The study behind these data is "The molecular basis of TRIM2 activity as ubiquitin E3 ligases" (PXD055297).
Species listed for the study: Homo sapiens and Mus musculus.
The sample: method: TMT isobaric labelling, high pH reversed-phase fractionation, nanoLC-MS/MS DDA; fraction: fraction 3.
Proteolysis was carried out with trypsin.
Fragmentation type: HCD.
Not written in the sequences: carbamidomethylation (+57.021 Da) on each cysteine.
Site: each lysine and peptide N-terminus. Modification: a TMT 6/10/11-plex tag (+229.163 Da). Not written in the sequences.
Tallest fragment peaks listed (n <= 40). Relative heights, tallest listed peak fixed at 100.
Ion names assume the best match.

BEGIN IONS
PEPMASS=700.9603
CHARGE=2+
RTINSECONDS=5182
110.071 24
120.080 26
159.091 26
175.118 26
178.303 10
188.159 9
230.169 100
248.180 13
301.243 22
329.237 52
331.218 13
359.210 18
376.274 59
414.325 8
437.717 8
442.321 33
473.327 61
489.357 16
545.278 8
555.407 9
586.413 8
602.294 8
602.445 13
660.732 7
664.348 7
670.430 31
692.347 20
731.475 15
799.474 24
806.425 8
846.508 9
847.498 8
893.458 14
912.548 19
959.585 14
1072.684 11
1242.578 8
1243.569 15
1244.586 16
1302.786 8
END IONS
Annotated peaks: 376.274 y1, 489.357 y2, 602.445 y3, 731.475 y4, 846.508 y5, 959.585 y6, 1072.684 y7, 329.237 b1, 442.321 b2, 555.407 b3, 670.430 b4, 799.474 b5, 912.548 b6, 301.243 a1, 414.325 a2, 230.169 intact tag
Match: VLLDEILK (confidence 0.90); or VIIDELIK (confidence 0.05)
Leucine and isoleucine cannot be told apart here.
Chemical formula: C60[13C]8H119N11[15N]2O17; Theoretical neutral mass: 1399.9056 Da; Matched intensity: 54%; Backbone bonds with an ion: 7 of 7; Order taken from the database: none